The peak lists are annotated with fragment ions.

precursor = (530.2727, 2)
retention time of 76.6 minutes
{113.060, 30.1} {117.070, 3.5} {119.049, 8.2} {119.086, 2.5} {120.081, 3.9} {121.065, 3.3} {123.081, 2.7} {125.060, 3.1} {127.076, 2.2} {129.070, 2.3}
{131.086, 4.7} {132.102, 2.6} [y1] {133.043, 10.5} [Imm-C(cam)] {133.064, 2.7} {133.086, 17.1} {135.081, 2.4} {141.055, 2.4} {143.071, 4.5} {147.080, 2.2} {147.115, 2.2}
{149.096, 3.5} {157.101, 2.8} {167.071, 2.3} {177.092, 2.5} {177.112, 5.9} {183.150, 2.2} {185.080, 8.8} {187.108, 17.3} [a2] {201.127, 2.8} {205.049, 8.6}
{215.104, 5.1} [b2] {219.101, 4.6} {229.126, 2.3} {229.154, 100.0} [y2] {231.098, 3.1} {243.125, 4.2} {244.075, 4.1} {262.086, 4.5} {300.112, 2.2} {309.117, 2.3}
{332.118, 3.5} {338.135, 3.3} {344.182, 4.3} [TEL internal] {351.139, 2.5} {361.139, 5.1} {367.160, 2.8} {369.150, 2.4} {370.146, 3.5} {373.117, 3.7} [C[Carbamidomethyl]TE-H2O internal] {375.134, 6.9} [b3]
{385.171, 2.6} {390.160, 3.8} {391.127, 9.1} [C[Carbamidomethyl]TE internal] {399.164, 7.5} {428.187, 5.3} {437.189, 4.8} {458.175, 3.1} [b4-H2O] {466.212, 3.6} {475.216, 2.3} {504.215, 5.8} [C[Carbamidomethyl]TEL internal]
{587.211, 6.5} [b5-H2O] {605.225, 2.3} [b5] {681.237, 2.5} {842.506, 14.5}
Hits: {"DVC[Carbamidomethyl]TELLPL": "98%"}
Theoretical neutral mass: 1058.5318 Da | Precursor error: -0.9 ppm | Cleavages seen: 5 of 8 | Protein's organism: Homo sapiens | Measured neutral mass: 1058.531 Da | Peptide ends: one end was not made by the enzyme

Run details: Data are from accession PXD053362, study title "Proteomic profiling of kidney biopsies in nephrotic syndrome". Sample origin: Homo sapiens. Proteolytic enzyme: trypsin. Instrument and fragmentation method: Orbitrap Exploris 480, HCD.